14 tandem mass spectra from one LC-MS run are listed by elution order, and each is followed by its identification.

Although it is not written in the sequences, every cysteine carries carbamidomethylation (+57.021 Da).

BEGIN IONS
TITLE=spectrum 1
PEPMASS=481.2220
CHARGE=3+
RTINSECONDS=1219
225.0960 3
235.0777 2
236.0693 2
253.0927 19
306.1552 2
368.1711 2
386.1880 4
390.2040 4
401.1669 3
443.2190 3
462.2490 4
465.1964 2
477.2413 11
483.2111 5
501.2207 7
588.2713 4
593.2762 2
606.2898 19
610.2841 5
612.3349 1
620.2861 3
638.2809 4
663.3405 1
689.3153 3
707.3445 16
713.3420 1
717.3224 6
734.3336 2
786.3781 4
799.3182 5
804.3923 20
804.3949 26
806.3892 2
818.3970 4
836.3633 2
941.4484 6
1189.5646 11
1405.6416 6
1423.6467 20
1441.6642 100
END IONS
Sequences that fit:
- DHFTHPTESGGTR	99%
Taxon: Xenopus laevis
Matched peaks: 225.0960 a2 | 253.0927 b2 | 368.1711 b6++ | 390.2040 y4 | 477.2413 y5 | 483.2111 b8++ | 588.2713 y6-H2O | 606.2898 y6 | 638.2809 b5 | 689.3153 y7-H2O | 707.3445 y7 | 717.3224 b6-H2O | 786.3781 y8-H2O | 804.3923 y8 | 836.3633 b7 | 941.4484 y9 | 1189.5646 y11

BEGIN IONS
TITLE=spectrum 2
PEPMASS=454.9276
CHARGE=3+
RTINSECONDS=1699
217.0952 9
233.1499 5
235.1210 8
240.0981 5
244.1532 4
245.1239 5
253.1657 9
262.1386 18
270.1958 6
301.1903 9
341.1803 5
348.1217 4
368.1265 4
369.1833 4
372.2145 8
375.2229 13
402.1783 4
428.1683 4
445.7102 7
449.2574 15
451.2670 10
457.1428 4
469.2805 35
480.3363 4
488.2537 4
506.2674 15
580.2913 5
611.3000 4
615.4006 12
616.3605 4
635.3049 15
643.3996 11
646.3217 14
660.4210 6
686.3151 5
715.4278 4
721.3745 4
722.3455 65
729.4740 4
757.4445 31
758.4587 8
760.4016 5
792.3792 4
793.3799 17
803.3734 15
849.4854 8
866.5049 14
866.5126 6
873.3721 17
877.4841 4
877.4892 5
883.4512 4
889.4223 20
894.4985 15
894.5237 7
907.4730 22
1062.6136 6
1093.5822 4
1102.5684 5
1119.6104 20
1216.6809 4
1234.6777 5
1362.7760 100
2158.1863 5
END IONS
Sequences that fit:
- LRPIYNHPAGPK	99%
Taxon: Xenopus laevis
Matched peaks: 253.1657 b2-NH3 | 270.1958 b2 | 301.1903 y3 | 449.2574 parent-NH3+++ | 469.2805 y5 | 480.3363 b4 | 488.2537 int. PIYN | 615.4006 a5 | 643.3996 b5 | 757.4445 b6 | 866.5126 a7 | 877.4841 b7-NH3 | 883.4512 y8 | 894.4985 b7 | 1062.6136 b9 | 1093.5822 y10 | 1102.5684 b10-NH3 | 1119.6104 b10 | 1216.6809 b11 | 1362.7760 parent

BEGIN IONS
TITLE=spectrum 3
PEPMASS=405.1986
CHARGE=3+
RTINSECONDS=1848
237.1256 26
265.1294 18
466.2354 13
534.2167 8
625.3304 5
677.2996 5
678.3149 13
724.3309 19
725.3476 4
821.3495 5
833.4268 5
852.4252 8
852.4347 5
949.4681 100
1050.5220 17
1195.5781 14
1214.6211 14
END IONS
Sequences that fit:
- YTPKEEFDGK	90%
Matched peaks: 237.1256 a2 | 466.2354 y4 | 852.4252 y7 | 949.4681 y8 | 1050.5220 y9

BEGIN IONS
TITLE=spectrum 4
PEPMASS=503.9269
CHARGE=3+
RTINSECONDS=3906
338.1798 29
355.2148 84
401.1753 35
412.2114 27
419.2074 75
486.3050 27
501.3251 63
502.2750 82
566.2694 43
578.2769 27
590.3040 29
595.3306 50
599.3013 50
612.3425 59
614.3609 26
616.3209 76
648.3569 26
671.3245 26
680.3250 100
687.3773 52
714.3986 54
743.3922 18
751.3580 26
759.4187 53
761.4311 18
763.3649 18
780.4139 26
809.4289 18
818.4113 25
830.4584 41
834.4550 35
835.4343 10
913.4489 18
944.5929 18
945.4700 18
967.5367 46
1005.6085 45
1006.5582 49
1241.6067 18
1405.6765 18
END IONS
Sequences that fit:
- KQNIQFANFPM[Oxidation]R	90%
Matched peaks: 419.2074 y3 | 502.2750 y4-CH4SO | 566.2694 y4 | 595.3306 b5-NH3 | 612.3425 b5 | 616.3209 y5-CH4SO | 680.3250 y5 | 751.3580 y6 | 759.4187 b6 | 830.4584 b7

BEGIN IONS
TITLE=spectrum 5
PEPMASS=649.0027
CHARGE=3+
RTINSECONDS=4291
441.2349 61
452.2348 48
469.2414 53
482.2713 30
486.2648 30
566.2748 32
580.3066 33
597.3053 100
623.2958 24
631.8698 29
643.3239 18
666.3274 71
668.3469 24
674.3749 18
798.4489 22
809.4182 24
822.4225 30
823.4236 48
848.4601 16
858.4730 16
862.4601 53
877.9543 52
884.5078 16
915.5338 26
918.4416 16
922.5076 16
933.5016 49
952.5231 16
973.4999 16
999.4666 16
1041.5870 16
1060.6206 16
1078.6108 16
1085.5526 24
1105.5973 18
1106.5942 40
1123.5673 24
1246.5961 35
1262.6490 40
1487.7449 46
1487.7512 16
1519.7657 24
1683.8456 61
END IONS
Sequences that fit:
- GAKPDQPQPPVM[Oxidation]PQPVATA	90%
Matched peaks: 469.2414 b5 | 597.3053 b6 | 623.2958 b12-NH3++ | 643.3239 parent-NH3+++ | 822.4225 b8 | 877.9543 b17++ | 1105.5973 y11-H2O | 1123.5673 y11 | 1262.6490 b12 | 1487.7449 b14 | 1683.8456 b16

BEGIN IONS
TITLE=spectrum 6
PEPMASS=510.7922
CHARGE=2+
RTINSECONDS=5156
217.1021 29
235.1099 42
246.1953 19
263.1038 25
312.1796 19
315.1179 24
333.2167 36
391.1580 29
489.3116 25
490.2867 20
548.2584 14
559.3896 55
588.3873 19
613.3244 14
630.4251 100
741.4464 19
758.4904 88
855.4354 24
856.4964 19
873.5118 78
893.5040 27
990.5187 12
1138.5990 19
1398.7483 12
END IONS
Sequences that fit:
- FDQALLSVK	99%
Matched peaks: 235.1099 a2 | 263.1038 b2 | 333.2167 y3 | 391.1580 b3 | 559.3896 y5 | 630.4251 y6 | 741.4464 y7-NH3 | 758.4904 y7 | 856.4964 y8-NH3 | 873.5118 y8

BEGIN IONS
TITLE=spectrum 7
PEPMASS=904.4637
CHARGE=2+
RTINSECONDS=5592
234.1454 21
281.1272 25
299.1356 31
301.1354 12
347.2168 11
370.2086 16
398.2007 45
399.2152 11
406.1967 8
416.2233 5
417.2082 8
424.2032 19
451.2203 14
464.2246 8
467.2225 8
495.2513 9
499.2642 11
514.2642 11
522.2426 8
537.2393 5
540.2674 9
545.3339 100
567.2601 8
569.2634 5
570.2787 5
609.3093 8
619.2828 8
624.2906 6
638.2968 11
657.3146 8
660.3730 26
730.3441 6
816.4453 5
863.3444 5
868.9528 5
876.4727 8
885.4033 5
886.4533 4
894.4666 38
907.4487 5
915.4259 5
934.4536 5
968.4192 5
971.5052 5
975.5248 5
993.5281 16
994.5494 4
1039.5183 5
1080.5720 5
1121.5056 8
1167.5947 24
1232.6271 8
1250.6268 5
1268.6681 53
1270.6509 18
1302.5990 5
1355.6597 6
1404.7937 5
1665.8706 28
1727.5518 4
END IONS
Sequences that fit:
- AAPSNVTSSVFSDPTISK	90%
Matched peaks: 234.1454 y2 | 281.1272 int. PSN-H2O | 299.1356 int. PSN | 540.2674 b6 | 545.3339 y5 | 624.2906 b7-NH3 | 660.3730 y6 | 868.9528 y17++ | 894.4666 y8 | 975.5248 y9-H2O | 993.5281 y9 | 1080.5720 y10 | 1167.5947 y11 | 1250.6268 y12-H2O | 1268.6681 y12 | 1665.8706 y16

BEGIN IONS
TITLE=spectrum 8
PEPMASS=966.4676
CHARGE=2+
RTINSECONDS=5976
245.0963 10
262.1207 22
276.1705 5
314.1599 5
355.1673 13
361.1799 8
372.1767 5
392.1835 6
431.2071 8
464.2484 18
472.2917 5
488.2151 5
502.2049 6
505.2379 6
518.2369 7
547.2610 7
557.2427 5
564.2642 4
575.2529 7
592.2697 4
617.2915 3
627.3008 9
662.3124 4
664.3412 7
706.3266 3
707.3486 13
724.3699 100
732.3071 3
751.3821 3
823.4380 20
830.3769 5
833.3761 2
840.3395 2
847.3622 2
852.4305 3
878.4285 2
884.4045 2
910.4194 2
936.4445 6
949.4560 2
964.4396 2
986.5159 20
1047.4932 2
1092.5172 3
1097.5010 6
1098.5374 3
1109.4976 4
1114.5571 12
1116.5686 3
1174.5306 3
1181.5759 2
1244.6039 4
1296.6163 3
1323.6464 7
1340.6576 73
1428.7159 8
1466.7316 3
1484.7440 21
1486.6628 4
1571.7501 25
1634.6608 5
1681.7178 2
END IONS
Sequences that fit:
- FNVSGSPEQYVPYSTTR	99%
Taxon: Xenopus laevis
Matched peaks: 245.0963 b2-NH3 | 262.1207 b2 | 276.1705 y2 | 464.2484 y4 | 488.2151 b5-NH3 | 505.2379 b5 | 575.2529 b6-NH3 | 592.2697 b6 | 627.3008 y5 | 662.3124 y11-NH3++ | 707.3486 y6-NH3 | 724.3699 y6 | 823.4380 y7 | 884.4045 y16-NH3++ | 986.5159 y8 | 1109.4976 b10 | 1114.5571 y9 | 1323.6464 y11-NH3 | 1340.6576 y11 | 1571.7501 y14

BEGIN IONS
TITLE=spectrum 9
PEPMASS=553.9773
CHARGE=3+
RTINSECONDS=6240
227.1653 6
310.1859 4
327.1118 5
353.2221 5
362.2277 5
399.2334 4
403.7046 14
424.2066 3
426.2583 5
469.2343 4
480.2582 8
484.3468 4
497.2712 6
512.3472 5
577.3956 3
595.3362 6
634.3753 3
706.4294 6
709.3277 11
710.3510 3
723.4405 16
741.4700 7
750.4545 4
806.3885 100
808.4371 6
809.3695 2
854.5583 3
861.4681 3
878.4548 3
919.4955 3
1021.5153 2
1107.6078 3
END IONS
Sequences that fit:
- ILATLQTIPNDAAYR	90%
Matched peaks: 480.2582 y4 | 484.3468 a5 | 512.3472 b5 | 709.3277 y6 | 723.4405 b7-H2O | 806.3885 y7

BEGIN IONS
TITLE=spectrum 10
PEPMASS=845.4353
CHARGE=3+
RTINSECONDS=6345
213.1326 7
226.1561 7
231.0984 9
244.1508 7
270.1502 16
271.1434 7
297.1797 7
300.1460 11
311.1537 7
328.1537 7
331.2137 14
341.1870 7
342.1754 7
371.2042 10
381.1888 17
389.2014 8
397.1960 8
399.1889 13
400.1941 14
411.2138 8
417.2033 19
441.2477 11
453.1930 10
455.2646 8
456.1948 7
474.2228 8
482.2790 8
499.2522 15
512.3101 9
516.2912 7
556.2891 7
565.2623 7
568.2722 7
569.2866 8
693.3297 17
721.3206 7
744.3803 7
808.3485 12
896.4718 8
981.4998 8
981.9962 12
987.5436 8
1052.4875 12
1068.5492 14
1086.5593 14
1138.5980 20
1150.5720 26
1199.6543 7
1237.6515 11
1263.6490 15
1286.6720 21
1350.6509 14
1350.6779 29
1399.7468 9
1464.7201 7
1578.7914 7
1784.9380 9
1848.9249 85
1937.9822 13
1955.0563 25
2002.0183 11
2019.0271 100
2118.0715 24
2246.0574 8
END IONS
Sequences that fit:
- VSTEVGIGNVDLSIVDKDQSM[Oxidation]SPK	90%
Taxon: Xenopus laevis
Matched peaks: 226.1561 y2-H2O | 270.1502 b3-H2O | 271.1434 int. GNV | 399.1889 b4-H2O | 417.2033 b4 | 565.2623 y5 | 693.3297 y6 | 808.3485 y7 | 981.4998 y18++ | 981.9962 y18++ 13C | 1086.5593 y10-CH4SO | 1150.5720 y10 | 1263.6490 y11 | 1286.6720 y12-CH4SO | 1350.6509 y12 | 1399.7468 y13-CH4SO | 1578.7914 y14 | 1848.9249 y17 | 2002.0183 y19-NH3 | 2019.0271 y19 | 2118.0715 y20

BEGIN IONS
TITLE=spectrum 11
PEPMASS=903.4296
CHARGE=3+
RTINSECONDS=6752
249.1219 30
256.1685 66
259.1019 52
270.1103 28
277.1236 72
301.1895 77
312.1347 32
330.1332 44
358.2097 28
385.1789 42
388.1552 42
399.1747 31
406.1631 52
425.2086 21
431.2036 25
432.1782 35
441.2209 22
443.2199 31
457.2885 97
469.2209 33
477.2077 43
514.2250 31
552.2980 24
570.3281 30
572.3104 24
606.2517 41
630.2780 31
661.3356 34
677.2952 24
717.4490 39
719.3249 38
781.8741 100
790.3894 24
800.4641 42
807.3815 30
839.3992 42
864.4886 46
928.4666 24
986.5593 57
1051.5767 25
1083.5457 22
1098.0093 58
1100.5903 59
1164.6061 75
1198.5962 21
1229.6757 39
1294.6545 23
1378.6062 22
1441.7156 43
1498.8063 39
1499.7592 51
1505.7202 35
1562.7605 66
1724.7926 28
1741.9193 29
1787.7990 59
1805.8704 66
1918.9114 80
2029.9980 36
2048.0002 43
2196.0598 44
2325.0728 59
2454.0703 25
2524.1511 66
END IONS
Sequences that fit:
- ALAEEFEIQDGPDENGEM[Oxidation]FLRPGK	90%
Matched peaks: 256.1685 b3 | 270.1103 int. DGP | 301.1895 y3 | 330.1332 int. AEE | 388.1552 int. EEF-H2O | 406.1631 int. EEF | 443.2199 int. LAEE | 457.2885 y4 | 661.3356 b6 | 717.4490 y6 | 781.8741 y14++ | 839.3992 y15++ | 864.4886 y7 | 1098.0093 y19++ | 1100.5903 y10-CH4SO | 1164.6061 y10 | 1441.7156 y13-CH4SO | 1505.7202 y13 | 1562.7605 y14 | 1787.7990 y16-H2O | 1918.9114 y17 | 2524.1511 y22

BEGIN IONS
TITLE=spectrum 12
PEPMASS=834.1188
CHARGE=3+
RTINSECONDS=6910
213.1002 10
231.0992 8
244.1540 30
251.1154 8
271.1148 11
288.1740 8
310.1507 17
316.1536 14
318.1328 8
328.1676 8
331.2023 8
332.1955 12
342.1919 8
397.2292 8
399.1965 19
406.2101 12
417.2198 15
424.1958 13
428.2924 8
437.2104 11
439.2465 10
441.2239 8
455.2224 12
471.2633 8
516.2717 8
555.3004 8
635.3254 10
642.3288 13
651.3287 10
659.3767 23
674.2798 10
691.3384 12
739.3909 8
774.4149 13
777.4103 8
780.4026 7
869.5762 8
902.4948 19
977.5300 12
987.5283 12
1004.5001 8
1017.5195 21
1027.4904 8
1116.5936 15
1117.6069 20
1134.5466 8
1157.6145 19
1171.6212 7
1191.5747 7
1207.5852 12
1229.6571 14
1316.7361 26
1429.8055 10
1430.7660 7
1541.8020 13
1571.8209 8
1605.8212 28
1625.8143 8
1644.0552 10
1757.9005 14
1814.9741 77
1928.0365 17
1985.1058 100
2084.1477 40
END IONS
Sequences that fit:
- VSTEVGIGNVDLSIVDKDQSISPK	99%
Matched peaks: 316.1536 int. DLS | 318.1328 int. STE | 331.2023 y3 | 516.2717 b5 | 659.3767 y6 | 902.4948 y8 | 1017.5195 y9 | 1116.5936 y10 | 1157.6145 y22++ | 1229.6571 y11 | 1429.8055 y13 | 1757.9005 y16 | 1814.9741 y17 | 1928.0365 y18 | 2084.1477 y20

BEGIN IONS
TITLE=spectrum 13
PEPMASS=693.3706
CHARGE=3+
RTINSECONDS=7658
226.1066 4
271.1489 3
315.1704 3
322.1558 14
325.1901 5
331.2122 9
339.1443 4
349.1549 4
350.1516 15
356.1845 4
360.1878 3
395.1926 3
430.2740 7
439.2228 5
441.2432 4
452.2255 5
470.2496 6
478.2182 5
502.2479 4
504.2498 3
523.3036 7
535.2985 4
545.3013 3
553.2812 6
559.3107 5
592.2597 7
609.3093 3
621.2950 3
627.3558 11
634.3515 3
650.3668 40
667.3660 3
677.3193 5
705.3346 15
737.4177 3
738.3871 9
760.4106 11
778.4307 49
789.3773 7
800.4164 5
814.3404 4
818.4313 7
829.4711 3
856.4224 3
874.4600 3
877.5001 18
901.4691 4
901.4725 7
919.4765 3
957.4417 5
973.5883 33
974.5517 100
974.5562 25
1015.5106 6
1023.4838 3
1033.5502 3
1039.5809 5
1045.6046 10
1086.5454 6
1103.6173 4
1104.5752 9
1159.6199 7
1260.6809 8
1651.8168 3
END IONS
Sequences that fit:
- YWQGGLLTNAPVQYGVGVR	99%
Matched peaks: 322.1558 a2 | 325.1901 int. PVQ | 331.2122 y3 | 349.1549 int. QYG | 350.1516 b2 | 430.2740 y4 | 478.2182 b3 | 523.3036 y10++ | 592.2597 b5 | 650.3668 y6 | 705.3346 b6 | 778.4307 y7 | 800.4164 b7-H2O | 818.4313 b7 | 877.5001 y8 | 901.4691 b8-H2O | 919.4765 b8 | 974.5517 y9 | 1015.5106 b9-H2O | 1045.6046 y10 | 1086.5454 b10-H2O | 1104.5752 b10 | 1159.6199 y11 | 1260.6809 y12

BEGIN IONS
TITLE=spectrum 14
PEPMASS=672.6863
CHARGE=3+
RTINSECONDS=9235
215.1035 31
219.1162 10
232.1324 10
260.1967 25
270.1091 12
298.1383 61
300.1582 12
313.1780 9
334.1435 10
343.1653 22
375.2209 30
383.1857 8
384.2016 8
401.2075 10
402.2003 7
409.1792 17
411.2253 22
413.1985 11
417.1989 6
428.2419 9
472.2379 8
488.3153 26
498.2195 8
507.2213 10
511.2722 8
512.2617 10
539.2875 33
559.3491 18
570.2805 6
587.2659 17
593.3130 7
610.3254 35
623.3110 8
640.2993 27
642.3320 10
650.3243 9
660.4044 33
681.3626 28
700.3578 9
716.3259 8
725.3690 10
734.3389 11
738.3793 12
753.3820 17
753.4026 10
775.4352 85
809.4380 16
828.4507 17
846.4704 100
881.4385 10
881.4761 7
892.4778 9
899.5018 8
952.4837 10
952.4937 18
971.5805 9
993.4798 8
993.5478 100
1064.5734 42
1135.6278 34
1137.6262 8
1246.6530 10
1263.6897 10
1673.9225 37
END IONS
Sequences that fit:
- DVQPAELQAAFADTALDIK	99%
Matched peaks: 215.1035 b2 | 260.1967 y2 | 300.1582 int. ALD | 334.1435 int. FAD | 343.1653 b3 | 375.2209 y3 | 401.2075 int. DTAL | 411.2253 int. PAEL | 488.3153 y4 | 539.2875 int. PAELQ | 559.3491 y5 | 610.3254 int. PAELQA | 640.2993 b6 | 660.4044 y6 | 753.3820 b7 | 753.4026 y14++ | 775.4352 y7 | 828.4507 y8-H2O | 846.4704 y8 | 881.4385 b8 | 892.4778 y17-H2O++ | 952.4837 b9 | 993.5478 y9 | 1064.5734 y10 | 1135.6278 y11 | 1246.6530 y12-NH3 | 1263.6897 y12 | 1673.9225 y16

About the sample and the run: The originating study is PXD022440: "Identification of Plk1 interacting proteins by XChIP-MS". Species: Xenopus laevis. The study asks which chromatin-bound and nuclear proteins interact with Polo-like kinase 1 during unperturbed DNA replication in Xenopus egg extracts. Sperm nuclei replicated in extract for 15 or 60 minutes were cross-linked, their chromatin was sheared, and it was immunoprecipitated with anti-Plk1 or pre-immune control serum before shotgun proteomics. The protease used was trypsin. The mass spectrometer used for acquisition was TripleTOF 4600.